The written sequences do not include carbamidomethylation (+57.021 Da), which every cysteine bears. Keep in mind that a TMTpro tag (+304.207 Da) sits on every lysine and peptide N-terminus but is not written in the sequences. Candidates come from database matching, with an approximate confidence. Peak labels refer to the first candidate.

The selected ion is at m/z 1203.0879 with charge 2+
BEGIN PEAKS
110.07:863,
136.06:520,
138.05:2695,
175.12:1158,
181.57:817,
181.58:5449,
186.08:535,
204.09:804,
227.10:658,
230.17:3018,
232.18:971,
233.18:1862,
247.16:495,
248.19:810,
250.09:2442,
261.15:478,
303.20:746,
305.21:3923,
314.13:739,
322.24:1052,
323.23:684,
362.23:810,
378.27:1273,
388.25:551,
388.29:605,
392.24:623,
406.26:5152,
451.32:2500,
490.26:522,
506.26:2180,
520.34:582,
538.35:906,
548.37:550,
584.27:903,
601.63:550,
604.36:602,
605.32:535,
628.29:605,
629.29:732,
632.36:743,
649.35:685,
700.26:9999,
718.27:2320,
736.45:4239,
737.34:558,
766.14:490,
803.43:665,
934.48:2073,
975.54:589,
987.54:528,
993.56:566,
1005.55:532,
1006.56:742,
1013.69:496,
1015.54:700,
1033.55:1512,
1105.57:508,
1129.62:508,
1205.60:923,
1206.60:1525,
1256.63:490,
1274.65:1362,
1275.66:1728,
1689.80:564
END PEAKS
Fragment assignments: 305.21 (intact tag), 314.13 (internal-PES), 378.27 (a1), 406.26 (b1), 451.32 (y1), 520.34 (y2-H2O), 538.35 (y2), 604.36 (a3), 628.29 (internal-PESTNV), 629.29 (y8-H2O++), 632.36 (b3), 736.45 (y4), 934.48 (b6), 975.54 (y6-H2O), 993.56 (y6), 1005.55 (a7), 1015.54 (b7-H2O), 1033.55 (b7), 1274.65 (y9-H3PO4), 1275.66 (y9-H3PO4 iso1)
Hits:
1) TPESTNVPS(ph)DQEPTSK (high)
Modifications: phosphorylation on S9
Theoretical neutral mass: 2404.1656 Da
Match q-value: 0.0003
Source protein: Pericentriolar material 1 protein (Pcm1, Q9R0L6)
Protein's organism: Mus musculus
Order taken from the database: P2-E3, S4-N6, P8-D10, Q11-E12, P13-T14

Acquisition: Material from Mus musculus was analysed. The study asks how the Parkinson's disease-linked LRRK2 G2019S variant, and a kinase-dead D1994A mutant, change LRRK2 substrate phosphorylation in mouse bone marrow-derived macrophages after lysosomal damage. Wild-type and mutant macrophages, untreated or treated with LLOMe, were compared by TMTpro 16-plex proteomics and phosphoproteomics with four replicates per condition. Proteolysis was carried out with trypsin. The instrument was Orbitrap Eclipse, and the fragmentation method was HCD.